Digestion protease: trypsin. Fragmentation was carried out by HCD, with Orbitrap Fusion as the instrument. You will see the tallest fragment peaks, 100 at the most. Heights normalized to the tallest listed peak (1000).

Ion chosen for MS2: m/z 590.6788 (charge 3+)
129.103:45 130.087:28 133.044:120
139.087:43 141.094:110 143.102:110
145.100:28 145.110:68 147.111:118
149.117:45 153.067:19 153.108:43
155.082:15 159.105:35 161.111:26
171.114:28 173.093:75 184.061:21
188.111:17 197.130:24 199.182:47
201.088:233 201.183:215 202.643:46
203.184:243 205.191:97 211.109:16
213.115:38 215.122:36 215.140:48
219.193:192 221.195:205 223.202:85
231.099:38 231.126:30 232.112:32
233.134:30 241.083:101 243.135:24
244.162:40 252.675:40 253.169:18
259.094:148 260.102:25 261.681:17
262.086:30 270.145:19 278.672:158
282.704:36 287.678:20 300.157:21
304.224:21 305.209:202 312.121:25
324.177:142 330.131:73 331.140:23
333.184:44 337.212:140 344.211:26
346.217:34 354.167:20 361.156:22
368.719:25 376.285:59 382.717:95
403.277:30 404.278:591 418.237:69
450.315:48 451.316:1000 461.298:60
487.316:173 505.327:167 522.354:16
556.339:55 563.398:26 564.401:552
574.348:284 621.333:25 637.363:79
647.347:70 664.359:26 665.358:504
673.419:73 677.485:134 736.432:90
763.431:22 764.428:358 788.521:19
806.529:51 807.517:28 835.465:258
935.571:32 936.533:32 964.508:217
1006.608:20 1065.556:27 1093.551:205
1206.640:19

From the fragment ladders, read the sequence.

Since the precursor at m/z 590.6788 has charge 3+, its neutral mass is 1769.015 Da.

Here is the y series, read from the C-terminus and starting from water plus a proton (19.018):
y1 451.316: +432.298 = K(+304.21)
y2 564.401: +113.085 = L/I
y3 677.485: +113.084 = L/I
y4 806.529: +129.044 = E
y5 935.571: +129.042 = E
y6 1006.608: +71.037 = A
MH+ - last y ion: 763.41 = a gap that this step does not resolve

The b series goes from the N-terminus, and its starting value is a proton (1.007):
b1 404.278: +403.271 = V with the terminal +304.21
b2 505.327: +101.049 = T
b3 665.358: +160.031 = C(+57.02)
b4 764.428: +99.070 = V
b5 835.465: +71.037 = A
b6 964.508: +129.043 = E
b7 1093.551: +129.043 = E
b8 1206.640: +113.089 = L/I
Delta (MH+ - H2O - last b): 545.37 = a gap (could be K(+304.21) + L/I, in either order)

The matching peptide is (itraq8)-VTC(cam)VAEELLK(itraq8); 1769.022 Da is its calculated mass. The mass differences alone cannot distinguish L from I.

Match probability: 99%
Interpreted peaks:
451.316  y1
404.278  b1
564.401  y2
665.358  b3
764.428  b4
835.465  b5
201.088  internal AE
964.508  b6
1093.551  b7
487.316  b2-H2O
505.327  b2
259.094  internal EE
677.485  y3
133.044  imm(C(cam))
241.083  internal EE-H2O
736.432  a4
637.363  a3
173.093  internal AE-CO
330.131  internal AEE
647.347  b3-H2O
376.285  a1
806.529  y4
215.140  internal EL-CO
231.099  internal EE-CO
282.704  y2++
935.571  y5
262.086  internal TC(cam)
171.114  internal VA
1065.556  a7
312.121  internal AEE-H2O
243.135  internal EL
361.156  internal TC(cam)V
300.157  internal VAE
1006.608  y6
1206.640  b8
788.521  y4-H2O